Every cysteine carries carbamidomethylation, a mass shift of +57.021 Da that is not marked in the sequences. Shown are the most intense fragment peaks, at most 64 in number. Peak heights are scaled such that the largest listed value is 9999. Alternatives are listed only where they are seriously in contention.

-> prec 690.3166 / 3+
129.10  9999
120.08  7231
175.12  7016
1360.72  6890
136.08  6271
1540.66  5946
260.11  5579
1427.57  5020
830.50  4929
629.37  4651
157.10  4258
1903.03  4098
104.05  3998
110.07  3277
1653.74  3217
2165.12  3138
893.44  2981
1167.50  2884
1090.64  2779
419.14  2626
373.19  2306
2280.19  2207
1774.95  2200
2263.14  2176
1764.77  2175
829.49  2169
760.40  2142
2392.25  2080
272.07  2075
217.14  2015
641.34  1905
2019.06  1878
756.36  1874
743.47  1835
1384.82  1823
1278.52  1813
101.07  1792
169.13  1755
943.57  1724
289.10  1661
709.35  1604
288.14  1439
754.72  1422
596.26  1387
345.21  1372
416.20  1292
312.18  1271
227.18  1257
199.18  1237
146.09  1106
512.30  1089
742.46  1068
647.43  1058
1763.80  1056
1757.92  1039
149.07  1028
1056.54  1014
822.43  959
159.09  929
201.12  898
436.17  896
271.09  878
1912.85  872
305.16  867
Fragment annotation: y1 +R 175.12; y2 +H 312.18; y4 +TV 512.30; y5 +E 641.34; y6 +D 756.36; y9 +NCH 1167.50; y11 +ME 1427.57; y12 +L 1540.66; y13 +I 1653.74; y15 +MQ 1912.85; b1 +[Carbamyl]-I 157.10; b2 +M 288.14; b3 +Q 416.20; y10-H2O 1278.52; y14-H2O 1763.80; y14-NH3 1764.77; a1 129.10; MQI internal 373.19; immonium Q 101.07; immonium M 104.05; immonium H 110.07
Top candidate: [Carbamyl]-IMQILMENCHDETVHR
Estimated confidence: probable, 90%
Mods: carbamylation on the N-terminus
Formula: C84H137N27O28S3
Calculated monoisotopic mass: 2067.9289 Da
Precursor error: -0.4 ppm
Explained intensity: 39%
Bonds covered: 11 of 15
Species: Nematostella vectensis
Order not shown by the fragments: M6-E7, N8-H10, T13-V14

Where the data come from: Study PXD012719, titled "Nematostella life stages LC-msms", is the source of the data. The sample analysed here came from Nematostella vectensis. The peptides result from digestion with trypsin. What were the spectra measured on? Q Exactive. Peaks come from MaxQuant's processed lists, in which most multiply charged fragments are given as 1+.